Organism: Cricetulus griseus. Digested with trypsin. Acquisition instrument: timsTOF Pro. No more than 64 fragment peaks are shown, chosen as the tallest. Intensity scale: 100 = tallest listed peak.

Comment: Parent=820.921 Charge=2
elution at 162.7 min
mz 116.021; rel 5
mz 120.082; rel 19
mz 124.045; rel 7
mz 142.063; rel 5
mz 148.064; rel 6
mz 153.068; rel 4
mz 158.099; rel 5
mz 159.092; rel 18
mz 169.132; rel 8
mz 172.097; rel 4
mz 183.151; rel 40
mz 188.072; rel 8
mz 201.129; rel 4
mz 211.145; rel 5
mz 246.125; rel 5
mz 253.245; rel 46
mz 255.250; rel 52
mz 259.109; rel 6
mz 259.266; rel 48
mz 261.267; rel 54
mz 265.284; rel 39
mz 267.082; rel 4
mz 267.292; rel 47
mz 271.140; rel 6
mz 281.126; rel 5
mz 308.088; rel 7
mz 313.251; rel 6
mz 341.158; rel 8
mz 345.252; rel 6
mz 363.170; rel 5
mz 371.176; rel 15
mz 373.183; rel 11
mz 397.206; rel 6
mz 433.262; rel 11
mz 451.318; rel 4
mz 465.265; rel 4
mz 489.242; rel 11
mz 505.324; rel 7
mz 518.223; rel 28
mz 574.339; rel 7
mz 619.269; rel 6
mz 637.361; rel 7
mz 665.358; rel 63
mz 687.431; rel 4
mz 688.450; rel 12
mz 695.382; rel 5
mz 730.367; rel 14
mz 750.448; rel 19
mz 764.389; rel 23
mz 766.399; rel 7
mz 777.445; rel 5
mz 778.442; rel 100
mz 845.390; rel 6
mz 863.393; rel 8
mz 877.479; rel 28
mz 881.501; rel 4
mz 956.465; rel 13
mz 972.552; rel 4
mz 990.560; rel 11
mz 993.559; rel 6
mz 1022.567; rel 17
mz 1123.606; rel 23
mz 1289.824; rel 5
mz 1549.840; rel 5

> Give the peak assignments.
778.442 b4, 665.358 b3, 518.223 y4, 1123.606 b7, 750.448 a4, 120.082 F immonium, 1022.567 b6, 863.393 y7, 308.088 y2, 637.361 a3, 505.324 b2, 845.390 y7-H2O, 619.269 y5

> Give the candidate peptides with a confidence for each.
(tmtpro)-SLC(cam)IPFTPLC(cam)E (almost certain, 99%)

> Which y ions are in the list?
y2, y4, y5 and y7.

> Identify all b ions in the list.
b2, b3, b4, b6 and b7.